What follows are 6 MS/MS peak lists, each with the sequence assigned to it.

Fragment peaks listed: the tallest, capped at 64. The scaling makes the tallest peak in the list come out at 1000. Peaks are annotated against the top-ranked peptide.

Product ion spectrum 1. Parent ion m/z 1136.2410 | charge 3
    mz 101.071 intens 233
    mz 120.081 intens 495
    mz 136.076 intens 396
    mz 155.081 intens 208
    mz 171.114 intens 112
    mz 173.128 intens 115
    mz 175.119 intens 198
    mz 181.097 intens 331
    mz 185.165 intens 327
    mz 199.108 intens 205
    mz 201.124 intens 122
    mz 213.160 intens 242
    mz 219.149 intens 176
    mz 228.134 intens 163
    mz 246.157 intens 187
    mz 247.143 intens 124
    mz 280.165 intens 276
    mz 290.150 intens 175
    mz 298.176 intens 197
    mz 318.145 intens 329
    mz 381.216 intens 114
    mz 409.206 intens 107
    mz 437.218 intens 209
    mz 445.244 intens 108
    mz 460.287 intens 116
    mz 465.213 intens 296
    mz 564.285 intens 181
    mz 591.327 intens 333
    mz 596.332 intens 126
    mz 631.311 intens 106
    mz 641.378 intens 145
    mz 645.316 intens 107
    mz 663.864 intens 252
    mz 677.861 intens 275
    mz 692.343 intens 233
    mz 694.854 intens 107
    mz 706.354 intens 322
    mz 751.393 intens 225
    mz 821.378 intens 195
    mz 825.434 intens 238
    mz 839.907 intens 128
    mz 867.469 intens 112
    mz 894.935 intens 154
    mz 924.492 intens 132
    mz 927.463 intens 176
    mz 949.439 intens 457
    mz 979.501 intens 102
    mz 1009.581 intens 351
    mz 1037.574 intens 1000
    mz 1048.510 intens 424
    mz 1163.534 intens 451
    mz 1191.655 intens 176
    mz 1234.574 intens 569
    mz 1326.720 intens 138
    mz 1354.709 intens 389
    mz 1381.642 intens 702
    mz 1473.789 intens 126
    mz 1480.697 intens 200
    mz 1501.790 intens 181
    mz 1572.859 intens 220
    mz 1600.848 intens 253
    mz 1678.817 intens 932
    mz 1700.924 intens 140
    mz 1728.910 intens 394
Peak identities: 101.071: imm. Q, 120.081: imm. F, 136.076: imm. Y, 155.081: int PG, 171.114: int VA, 173.128: int TV-CO, 175.119: y1, 181.097: int PT-H2O, 185.165: a2, 199.108: int PT, 201.124: int TV, 213.160: b2, 219.149: int FV-CO, 228.134: int VQ, 246.157: y2, 247.143: int FV, 280.165: int PTV-H2O, 298.176: int PTV, 318.145: int PGY, 445.244: int PTVF, 460.287: y4, 465.213: int PGYF, 564.285: int PGYFV, 591.327: y5, 596.332: b13(2+), 631.311: int PTVFAD, 641.378: b7, 677.861: b14(2+), 692.343: int PGYFVQ, 706.354: y6, 751.393: b15(2+), 821.378: y7, 839.907: y15(2+), 867.469: b9, 894.935: y16-H2O(2+), 924.492: b10, 949.439: y8, 1009.581: a11, 1037.574: b11, 1048.510: y9, 1163.534: y10, 1191.655: b13, 1234.574: y11, 1326.720: a14, 1354.709: b14, 1381.642: y12, 1473.789: a15, 1480.697: y13, 1501.790: b15, 1572.859: a16, 1600.848: b16, 1678.817: y15, 1700.924: a17, 1728.910: b17
Plausible peptides:
  LVAGGSRPEGLPGYFVQPTVFADVQDDMTIAR (high)
Modified residues: none
Molecular formula: C152H236N40O47S
Bonds covered: 22 of 31
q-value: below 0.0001
Precursor neutral mass: 3405.701 Da

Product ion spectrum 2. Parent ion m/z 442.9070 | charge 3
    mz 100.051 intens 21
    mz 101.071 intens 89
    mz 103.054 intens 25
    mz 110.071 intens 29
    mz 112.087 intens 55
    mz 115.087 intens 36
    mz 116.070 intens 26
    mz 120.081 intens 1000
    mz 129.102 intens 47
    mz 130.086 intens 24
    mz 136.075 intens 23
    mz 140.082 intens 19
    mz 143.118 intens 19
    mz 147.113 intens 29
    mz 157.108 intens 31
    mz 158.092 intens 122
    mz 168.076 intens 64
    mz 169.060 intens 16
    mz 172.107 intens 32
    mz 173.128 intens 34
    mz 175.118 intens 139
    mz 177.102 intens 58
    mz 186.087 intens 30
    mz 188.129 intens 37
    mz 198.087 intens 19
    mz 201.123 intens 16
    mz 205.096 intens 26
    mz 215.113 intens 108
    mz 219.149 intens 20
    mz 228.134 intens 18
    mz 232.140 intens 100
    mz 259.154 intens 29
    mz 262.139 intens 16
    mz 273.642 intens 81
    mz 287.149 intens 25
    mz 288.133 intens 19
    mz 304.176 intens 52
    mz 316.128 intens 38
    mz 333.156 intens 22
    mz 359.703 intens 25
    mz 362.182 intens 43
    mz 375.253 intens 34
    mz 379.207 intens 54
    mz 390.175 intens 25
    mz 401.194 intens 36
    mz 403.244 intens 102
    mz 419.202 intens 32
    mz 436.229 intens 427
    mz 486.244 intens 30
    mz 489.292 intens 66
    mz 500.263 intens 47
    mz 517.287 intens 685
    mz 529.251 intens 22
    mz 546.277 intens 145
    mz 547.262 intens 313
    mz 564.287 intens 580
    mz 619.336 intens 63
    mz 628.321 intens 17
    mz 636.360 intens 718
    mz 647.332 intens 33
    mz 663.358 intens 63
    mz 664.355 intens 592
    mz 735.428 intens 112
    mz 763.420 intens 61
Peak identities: 101.071: imm. Q, 112.087: imm. R-NH3, 120.081: imm. F, 157.108: y1-H2O, 158.092: y1-NH3, 175.118: y1, 177.102: int GF-CO, 186.087: int QG, 205.096: int GF, 215.113: y2-NH3, 228.134: int VQ, 232.140: y2, 287.149: b2-NH3, 304.176: b2, 333.156: int QGF, 362.182: y3-NH3, 375.253: a3, 379.207: y3, 390.175: int QGFG, 403.244: b3, 419.202: y4-NH3, 436.229: y4, 489.292: a4, 500.263: b4-NH3, 517.287: b4, 547.262: y5-NH3, 564.287: y5, 636.360: a5, 647.332: b5-NH3, 663.358: y6, 664.355: b5, 735.428: a6, 763.420: b6
Plausible peptides:
  RFVNFVQGFGR (high)
Modified residues: none
Molecular formula: C62H91N19O14
Bonds covered: 9 of 10
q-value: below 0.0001
Protein match: RH08962p (RpS30, Q7JYY0)
Taxon: Drosophila melanogaster
Precursor neutral mass: 1325.699 Da

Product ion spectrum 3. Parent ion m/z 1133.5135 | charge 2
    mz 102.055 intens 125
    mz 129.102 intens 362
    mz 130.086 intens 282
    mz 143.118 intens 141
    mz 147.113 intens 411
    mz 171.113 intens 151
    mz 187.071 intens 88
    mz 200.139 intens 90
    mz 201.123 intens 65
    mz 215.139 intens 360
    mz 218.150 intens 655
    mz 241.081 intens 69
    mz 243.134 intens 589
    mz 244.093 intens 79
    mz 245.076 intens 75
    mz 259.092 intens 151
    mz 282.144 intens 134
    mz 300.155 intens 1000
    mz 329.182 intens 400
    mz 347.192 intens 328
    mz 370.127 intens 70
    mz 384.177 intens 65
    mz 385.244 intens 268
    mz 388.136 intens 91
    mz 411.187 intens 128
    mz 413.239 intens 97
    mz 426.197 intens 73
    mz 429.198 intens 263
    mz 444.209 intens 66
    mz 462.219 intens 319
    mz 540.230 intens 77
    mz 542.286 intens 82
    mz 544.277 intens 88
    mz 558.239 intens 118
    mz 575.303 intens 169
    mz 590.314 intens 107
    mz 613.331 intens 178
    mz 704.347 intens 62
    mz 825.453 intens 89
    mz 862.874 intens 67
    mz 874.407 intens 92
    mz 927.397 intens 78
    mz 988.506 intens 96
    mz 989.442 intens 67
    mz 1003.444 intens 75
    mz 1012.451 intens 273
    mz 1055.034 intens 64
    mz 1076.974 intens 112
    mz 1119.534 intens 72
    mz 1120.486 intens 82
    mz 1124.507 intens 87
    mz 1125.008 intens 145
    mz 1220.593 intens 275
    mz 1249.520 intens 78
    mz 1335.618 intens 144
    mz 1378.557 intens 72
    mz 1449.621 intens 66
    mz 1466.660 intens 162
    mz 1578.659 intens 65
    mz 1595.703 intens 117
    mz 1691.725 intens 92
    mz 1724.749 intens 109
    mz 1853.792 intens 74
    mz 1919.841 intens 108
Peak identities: 102.055: imm. E, 129.102: y1-H2O, 130.086: y1-NH3, 143.118: int GL-CO, 147.113: y1, 171.113: int GL, 187.071: int EG, 200.139: y2-H2O, 201.123: y2-NH3, 215.139: a2, 218.150: y2, 241.081: int EE-H2O, 243.134: b2, 245.076: int DE, 259.092: int EE, 282.144: b3-H2O, 300.155: b3, 329.182: y3-H2O, 347.192: y3, 370.127: int EEE-H2O, 385.244: a4, 388.136: int EEE, 413.239: b4, 429.198: int EGLE, 444.209: y4-H2O, 462.219: y4, 542.286: b5, 575.303: y5, 704.347: y6, 862.874: y14(2+), 927.397: y15(2+), 988.506: y8, 1003.444: y17-H2O(2+), 1012.451: y17(2+), 1076.974: y18(2+), 1124.507: prec-H2O(2+), 1125.008: prec-NH3(2+), 1220.593: y10, 1335.618: y11, 1449.621: y12-NH3, 1466.660: y12, 1595.703: y13, 1691.725: b14, 1724.749: y14, 1853.792: y15, 1919.841: b16
Plausible peptides:
  IEGLEEEMDTMRQELDEAK (high)
Modified residues: none
Molecular formula: C92H152N24O38S2
Bonds covered: 16 of 18
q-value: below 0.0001
Protein match: Geminin (geminin, Q7JX41)
Taxon: Drosophila melanogaster
Precursor neutral mass: 2265.012 Da

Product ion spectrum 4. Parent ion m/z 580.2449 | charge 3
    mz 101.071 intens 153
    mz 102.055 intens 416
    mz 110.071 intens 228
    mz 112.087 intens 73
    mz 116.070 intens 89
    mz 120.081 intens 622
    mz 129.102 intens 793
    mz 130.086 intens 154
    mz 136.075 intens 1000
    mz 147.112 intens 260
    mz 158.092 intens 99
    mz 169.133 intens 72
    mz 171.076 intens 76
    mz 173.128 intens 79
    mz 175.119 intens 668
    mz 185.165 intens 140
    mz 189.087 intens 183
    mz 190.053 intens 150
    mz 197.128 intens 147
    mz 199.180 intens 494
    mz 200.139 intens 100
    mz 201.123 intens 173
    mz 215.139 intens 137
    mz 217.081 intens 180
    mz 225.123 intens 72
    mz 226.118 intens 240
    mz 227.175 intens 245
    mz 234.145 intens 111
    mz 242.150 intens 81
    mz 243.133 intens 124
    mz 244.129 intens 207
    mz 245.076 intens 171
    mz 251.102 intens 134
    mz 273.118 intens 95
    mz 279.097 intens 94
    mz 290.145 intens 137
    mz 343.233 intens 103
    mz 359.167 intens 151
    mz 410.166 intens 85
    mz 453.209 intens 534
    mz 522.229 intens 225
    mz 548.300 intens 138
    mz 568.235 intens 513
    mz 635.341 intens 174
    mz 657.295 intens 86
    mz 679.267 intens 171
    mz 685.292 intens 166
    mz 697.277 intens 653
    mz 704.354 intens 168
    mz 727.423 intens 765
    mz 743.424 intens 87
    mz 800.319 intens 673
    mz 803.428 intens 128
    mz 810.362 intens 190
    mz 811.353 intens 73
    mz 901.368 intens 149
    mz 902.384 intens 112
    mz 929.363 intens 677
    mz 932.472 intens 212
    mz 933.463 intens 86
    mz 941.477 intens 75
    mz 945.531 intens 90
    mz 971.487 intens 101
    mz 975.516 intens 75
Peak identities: 102.055: imm. E, 112.087: imm. R-NH3, 136.075: imm. Y, 158.092: y1-NH3, 175.119: y1, 215.139: int EL-CO, 217.081: int DE-CO, 225.123: int EL-H2O, 243.133: int EL, 245.076: int DE, 251.102: int DY-CO, 273.118: y2-NH3, 279.097: int DY, 290.145: y2, 359.167: b3, 453.209: y3, 522.229: b4, 568.235: y4, 657.295: a5, 679.267: y5-H2O, 685.292: b5, 697.277: y5, 800.319: b6, 810.362: y6, 901.368: a7, 929.363: b7
Plausible peptides:
  SRDYYDELEDYDR (high)
Modified residues: none
Molecular formula: C74H103N19O30
Bonds covered: 10 of 12
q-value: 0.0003
Protein match: Pre-mRNA-splicing factor 38 (Prp38, Q7JVL3)
Taxon: Drosophila melanogaster
Precursor neutral mass: 1737.713 Da

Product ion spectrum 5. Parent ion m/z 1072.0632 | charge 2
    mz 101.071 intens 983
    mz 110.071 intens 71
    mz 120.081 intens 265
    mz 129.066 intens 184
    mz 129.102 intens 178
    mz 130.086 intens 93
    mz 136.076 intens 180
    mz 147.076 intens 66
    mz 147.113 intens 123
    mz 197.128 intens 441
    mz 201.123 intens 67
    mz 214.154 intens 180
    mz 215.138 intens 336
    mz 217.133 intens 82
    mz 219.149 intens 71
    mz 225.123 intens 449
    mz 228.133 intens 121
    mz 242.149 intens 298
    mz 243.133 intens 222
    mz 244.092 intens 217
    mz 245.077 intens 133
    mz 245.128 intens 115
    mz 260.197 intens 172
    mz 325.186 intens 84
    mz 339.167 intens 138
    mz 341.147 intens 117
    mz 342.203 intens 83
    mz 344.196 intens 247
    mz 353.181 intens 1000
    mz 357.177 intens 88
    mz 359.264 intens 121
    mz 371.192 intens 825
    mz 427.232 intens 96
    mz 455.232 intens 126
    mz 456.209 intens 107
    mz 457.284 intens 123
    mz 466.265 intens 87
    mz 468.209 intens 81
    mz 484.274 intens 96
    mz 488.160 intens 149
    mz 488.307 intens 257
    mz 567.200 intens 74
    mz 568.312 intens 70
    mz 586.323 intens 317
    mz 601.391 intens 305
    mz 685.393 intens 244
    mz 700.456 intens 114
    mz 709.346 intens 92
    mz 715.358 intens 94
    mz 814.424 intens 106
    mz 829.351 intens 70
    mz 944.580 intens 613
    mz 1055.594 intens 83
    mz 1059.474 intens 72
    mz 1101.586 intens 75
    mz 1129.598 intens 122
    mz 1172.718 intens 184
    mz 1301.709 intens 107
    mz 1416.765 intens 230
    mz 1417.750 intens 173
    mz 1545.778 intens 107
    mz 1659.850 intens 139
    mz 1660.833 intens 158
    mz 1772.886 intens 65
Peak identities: 101.071: imm. Q, 120.081: imm. F, 129.102: y1-H2O, 130.086: y1-NH3, 147.113: y1, 214.154: int LQ-CO, 215.138: a2, 217.133: int PF-CO, 225.123: b2-H2O, 228.133: int IN, 242.149: int LQ, 243.133: b2, 244.092: int NE, 245.077: int ED, 245.128: int PF, 260.197: y2, 339.167: int INE-H2O, 342.203: int VIE, 344.196: int PFV, 353.181: b3-H2O, 357.177: int INE, 359.264: y3, 371.192: b3, 457.284: int PFVI, 466.265: b4-H2O, 484.274: b4, 488.160: int NEDE, 488.307: y4, 586.323: int PFVIE, 601.391: y5, 685.393: int PFVIEV, 700.456: y6, 709.346: b6-H2O, 944.580: y8, 1416.765: y12, 1659.850: y14
Plausible peptides:
  ELQINEDEVEPFVIEVLK (high)
Modified residues: none
Molecular formula: C97H155N21O33
Bonds covered: 11 of 17
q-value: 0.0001
Protein match: Eukaryotic translation initiation factor 3 subunit M (eIF3m, Q7JVI3)
Taxon: Drosophila melanogaster
Precursor neutral mass: 2142.112 Da

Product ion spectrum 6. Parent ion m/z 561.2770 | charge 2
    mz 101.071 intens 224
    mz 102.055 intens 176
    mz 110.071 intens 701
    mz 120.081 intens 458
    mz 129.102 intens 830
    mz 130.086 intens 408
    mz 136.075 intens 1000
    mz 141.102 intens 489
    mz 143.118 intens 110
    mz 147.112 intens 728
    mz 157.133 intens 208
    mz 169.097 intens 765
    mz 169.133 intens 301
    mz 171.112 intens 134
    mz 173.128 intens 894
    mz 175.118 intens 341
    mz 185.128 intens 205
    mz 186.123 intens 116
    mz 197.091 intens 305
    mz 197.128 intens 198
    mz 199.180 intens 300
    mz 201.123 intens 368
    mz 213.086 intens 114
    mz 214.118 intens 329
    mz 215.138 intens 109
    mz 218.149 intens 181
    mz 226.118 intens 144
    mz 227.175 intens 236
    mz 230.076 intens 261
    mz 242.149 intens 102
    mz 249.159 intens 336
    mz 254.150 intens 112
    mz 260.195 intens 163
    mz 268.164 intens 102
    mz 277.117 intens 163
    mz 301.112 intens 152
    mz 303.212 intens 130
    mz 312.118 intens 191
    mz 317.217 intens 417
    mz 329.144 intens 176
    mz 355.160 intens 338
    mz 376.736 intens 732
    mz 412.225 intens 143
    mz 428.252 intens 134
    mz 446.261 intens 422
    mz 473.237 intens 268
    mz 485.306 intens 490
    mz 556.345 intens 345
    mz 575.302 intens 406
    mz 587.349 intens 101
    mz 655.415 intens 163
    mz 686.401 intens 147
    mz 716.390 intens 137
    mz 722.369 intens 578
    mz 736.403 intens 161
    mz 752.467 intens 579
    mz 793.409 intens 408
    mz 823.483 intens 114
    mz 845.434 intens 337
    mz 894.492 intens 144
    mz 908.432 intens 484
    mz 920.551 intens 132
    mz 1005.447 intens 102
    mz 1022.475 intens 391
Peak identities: 102.055: imm. E, 120.081: imm. F, 129.102: y1-H2O, 130.086: y1-NH3, 147.112: y1, 186.123: a2, 197.091: b2-NH3, 214.118: b2, 260.195: y2, 301.112: int NDA, 312.118: b3-NH3, 317.217: y3, 329.144: b3, 428.252: y4-H2O, 446.261: y4, 575.302: y5, 722.369: y6, 793.409: y7, 908.432: y8, 1005.447: y9-NH3, 1022.475: y9
Plausible peptides:
  VNDAFEEGLK (high)
Modified residues: none
Molecular formula: C49H76N12O18
Bonds covered: 9 of 9
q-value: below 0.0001
Protein match: LD03179p (Dmel\CG5986, Q9VCE2)
Taxon: Drosophila melanogaster
Precursor neutral mass: 1120.539 Da

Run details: The sample comes from Drosophila melanogaster. The proteins had been digested by trypsin. The instrument was Q Exactive, and the fragmentation method was HCD.